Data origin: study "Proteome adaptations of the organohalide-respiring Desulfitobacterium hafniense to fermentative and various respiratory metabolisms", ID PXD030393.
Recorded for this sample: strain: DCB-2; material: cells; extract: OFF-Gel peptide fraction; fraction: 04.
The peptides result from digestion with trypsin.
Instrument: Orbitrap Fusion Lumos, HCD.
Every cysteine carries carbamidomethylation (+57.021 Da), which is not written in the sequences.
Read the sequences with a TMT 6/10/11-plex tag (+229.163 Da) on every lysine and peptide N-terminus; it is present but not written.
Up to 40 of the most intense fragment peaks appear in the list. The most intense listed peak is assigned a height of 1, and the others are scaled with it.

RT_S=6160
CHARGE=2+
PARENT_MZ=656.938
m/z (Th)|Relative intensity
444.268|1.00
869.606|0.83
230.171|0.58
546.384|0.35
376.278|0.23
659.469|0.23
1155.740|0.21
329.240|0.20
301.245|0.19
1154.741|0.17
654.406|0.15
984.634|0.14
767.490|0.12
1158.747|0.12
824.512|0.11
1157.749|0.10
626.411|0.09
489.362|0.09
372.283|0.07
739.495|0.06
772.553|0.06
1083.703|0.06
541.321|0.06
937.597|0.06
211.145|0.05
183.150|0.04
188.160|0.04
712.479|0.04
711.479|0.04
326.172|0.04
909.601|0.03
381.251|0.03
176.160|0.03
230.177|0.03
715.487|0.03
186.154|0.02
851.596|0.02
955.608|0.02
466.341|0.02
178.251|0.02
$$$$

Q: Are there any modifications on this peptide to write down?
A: No, none.

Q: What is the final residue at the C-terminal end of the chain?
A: Residue: lysine (K).

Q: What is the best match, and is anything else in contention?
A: VDPLLGLK (99%)

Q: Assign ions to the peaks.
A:
183.15 → internal PL-CO
211.15 → internal PL
230.17 → intact tag
301.25 → a1
326.17 → internal DPL
329.24 → b1
376.28 → y1
381.25 → internal PLLG
444.27 → b2
489.36 → y2
541.32 → b3
546.38 → y3
626.41 → a4
654.41 → b4
659.47 → y4
739.50 → a5
767.49 → b5
772.55 → y5
824.51 → b6
869.61 → y6
909.60 → a7
937.60 → b7
984.63 → y7

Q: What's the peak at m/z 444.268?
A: The peak at m/z 444.268 is b2: the first 2 residues (VD), charge 1+.